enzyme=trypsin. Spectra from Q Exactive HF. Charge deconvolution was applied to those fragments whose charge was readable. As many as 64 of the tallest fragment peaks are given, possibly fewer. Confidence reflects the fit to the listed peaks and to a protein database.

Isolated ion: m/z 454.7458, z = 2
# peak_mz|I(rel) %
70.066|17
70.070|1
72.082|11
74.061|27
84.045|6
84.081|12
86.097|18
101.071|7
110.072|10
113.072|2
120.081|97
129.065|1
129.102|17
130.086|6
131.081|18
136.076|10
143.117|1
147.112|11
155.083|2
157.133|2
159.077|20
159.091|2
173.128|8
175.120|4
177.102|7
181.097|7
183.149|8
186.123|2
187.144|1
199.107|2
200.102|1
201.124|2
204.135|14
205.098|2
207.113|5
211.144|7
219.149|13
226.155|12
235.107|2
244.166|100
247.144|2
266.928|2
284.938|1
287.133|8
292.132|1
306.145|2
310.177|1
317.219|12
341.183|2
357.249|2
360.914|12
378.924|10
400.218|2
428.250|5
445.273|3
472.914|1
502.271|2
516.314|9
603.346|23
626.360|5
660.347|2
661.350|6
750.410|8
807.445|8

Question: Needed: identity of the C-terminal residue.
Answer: Lysine (K)

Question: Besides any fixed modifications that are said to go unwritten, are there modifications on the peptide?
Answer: No, there is none to report.

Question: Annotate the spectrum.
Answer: y1 +K = 147.112 | y2 +G = 204.135 | y3 +I = 317.219 | y4 +Q = 445.273 | y5 +A = 516.314 | y6 +S = 603.346 | y7 +F = 750.410 | y8 +G = 807.445 | b2 +TG = 159.077 | b3 +F = 306.145 | y1-H2O = 129.102 | y1-NH3 = 130.086 | y2-H2O = 186.123 | y4-NH3 = 428.250 | a1 = 74.061 | a2 = 131.081 | int GF-CO = 177.102 | int AQ = 200.102 | int GF = 205.098 | int FS-CO = 207.113 | int FS = 235.107 | int SAQ = 287.133 | int GFS = 292.132 | int SAQI = 400.218 | immonium Q-NH3 = 84.045 | immonium K-NH3 = 84.081 | immonium L/I = 86.097 | immonium Q = 101.071 | immonium F = 120.081

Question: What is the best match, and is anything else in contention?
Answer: TGFSAQIGK (prob. 99%)

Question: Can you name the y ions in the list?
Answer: y1, y2, y3, y4, y5, y6, y7 and y8.